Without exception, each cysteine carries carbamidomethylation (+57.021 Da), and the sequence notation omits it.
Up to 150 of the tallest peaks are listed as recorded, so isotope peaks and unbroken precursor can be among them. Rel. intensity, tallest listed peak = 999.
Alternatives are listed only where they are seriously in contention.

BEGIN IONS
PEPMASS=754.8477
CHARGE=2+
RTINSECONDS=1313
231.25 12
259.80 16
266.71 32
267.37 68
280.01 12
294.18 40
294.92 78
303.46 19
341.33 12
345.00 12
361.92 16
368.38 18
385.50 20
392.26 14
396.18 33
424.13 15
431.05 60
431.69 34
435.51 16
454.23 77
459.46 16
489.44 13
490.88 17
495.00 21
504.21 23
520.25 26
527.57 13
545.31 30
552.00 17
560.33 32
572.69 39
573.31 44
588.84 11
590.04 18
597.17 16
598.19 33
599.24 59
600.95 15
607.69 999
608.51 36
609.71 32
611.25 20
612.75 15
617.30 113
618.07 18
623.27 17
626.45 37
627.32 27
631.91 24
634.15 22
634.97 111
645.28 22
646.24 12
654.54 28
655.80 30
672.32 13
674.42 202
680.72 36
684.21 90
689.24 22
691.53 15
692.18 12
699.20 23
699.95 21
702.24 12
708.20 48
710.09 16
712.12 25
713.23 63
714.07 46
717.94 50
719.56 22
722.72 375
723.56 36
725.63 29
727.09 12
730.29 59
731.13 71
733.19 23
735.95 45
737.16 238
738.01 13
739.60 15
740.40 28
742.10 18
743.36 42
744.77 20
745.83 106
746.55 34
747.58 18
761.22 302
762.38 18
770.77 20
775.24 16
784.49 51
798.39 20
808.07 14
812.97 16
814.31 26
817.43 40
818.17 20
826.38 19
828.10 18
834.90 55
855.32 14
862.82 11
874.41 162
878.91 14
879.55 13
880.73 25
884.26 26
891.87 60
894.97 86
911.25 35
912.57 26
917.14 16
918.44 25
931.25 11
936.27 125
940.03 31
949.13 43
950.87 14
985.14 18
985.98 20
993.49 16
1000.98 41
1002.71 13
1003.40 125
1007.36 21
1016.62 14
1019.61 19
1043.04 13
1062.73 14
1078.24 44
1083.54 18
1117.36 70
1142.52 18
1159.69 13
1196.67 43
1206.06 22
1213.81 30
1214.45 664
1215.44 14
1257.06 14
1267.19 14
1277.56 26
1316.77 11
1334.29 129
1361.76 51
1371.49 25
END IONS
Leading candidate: M(+15.99)FPNELSGGEQQR, 99%
Modified residues: oxidation on M1 | Calculated monoisotopic mass: 1507.6725 Da | Precursor mass error: +5.5 ppm | Share of listed intensity explained: 46% | Cleavages seen: 10 of 12 | Measured neutral mass: 1507.681 Da | Order not shown by the fragments: M1-F2
Fragment annotation: 431.05: y3, 560.33: y4, 617.30: y5, 674.42: y6, 761.22: y7, 874.41: y8, 1003.40: y9, 1117.36: y10, 1214.45: y11, 607.69: y11++, 294.92: b2, 634.97: b5, 1078.24: b10, 1334.29: b12, 730.29: b6-H2O, 731.13: b6-NH3, 818.17: b7-NH3, 745.83: p-H2O++, 762.38: y7 iso1, 1215.44: y11 iso1

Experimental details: Organism: Trichococcus patagoniensis. Conditions of this sample: strain: DSM 18806T; material: cells; treatment: growth at 0 °C; extract: French press lysate, in-gel tryptic digest; fraction: gel slice d. Enzyme used for proteolysis: trypsin. The spectra come from LTQ Orbitrap, and fragmentation was by CID. Expect fragment mass errors of up to 0.5 m/z.